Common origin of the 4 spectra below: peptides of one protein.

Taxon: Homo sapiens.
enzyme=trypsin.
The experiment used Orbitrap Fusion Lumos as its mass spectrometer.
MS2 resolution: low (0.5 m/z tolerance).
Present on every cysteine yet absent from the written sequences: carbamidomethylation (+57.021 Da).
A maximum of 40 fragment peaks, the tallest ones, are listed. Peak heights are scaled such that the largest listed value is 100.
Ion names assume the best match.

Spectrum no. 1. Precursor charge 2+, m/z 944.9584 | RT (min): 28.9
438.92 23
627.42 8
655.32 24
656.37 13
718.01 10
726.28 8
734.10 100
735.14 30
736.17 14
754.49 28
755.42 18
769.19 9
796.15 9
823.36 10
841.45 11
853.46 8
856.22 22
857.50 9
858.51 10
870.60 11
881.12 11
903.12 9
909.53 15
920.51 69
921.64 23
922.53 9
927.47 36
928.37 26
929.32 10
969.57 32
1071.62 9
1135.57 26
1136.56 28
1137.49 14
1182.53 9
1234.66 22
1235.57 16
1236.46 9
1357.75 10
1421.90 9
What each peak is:
y(7) 920.51
b(8) 969.57
b(6) 754.49
y(9) 1135.57
b(5) 655.32
y(7) isotope 921.64
y(10) 1234.66
y(10) isotope 1235.57
y(14)²⁺ 909.53
b(5) isotope 656.37
b(7) 841.45
y(6) 823.36
a(5) 627.42
ID: AFIHWVSQPLM[Oxidation]CEVR
Confidence: high

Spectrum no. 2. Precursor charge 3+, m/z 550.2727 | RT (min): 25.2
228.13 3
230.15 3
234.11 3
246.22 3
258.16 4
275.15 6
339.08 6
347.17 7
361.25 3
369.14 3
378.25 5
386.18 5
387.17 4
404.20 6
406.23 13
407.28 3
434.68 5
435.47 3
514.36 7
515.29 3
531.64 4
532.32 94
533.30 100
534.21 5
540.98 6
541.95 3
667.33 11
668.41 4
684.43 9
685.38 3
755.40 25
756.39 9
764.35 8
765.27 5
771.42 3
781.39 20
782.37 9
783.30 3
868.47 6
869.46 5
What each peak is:
b(7) 755.40
y(6) 781.39
y(3) 406.23
y(5) 667.33
b(6) 684.43
b(7) isotope 756.39
y(6) isotope 782.37
y(6)-NH3 764.35
b(8) 868.47
y(6)-NH3 isotope 765.27
b(7)²⁺ 378.25
y(5) isotope 668.41
b(3) 361.25
b(6) isotope 685.38
y(3) isotope 407.28
y(2) 246.22
ID: RGFPPEAINNFCAR
Confidence: very high

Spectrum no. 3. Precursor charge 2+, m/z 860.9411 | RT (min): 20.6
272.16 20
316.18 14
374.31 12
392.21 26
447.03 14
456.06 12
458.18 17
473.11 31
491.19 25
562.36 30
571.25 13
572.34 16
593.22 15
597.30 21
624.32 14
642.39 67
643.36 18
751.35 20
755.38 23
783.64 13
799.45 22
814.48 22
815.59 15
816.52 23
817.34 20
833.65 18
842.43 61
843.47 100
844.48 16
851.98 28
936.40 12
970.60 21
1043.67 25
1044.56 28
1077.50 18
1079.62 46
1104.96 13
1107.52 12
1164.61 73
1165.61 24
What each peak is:
y(10) 1164.61
y(5) 642.39
b(10) 1079.62
parent-H2O²⁺ 851.98
y(10) isotope 1165.61
y(6) 755.38
b(6)-NH3 597.30
y(8) 970.60
b(7) 751.35
y(5) isotope 643.36
y(3) 458.18
b(3) 316.18
y(5)-H2O 624.32
y(9) 1107.52
ID: GEELKGHNTLPSPWR
Confidence: very high

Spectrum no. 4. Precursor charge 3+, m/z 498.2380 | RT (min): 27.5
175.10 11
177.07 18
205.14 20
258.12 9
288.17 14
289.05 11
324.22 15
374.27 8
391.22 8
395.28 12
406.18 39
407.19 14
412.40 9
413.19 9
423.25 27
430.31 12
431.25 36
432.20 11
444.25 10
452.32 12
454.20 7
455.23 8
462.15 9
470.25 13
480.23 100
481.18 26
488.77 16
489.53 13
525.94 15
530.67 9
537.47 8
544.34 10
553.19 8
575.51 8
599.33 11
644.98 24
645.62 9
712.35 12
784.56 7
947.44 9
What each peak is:
y(3) 406.18
y(11)²⁺ 644.98
b(2) 205.14
a(2) 177.07
y(3) isotope 407.19
b(7) 712.35
b(6) 599.33
y(1) 175.10
b(10)²⁺ 544.34
y(4) 553.19
y(6)²⁺ 391.22
ID: GFPPEAINNFCAR
Confidence: very high

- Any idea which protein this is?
  Glutamine--tRNA ligase (QARS1, P47897).

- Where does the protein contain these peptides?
  GEELKGHNTLPSPWR (362-376), RGFPPEAINNFCAR (525-538), GFPPEAINNFCAR (526-538), AFIHWVSQPLMCEVR (676-690).

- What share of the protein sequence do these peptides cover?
  44 of 775 residues; coverage 6%.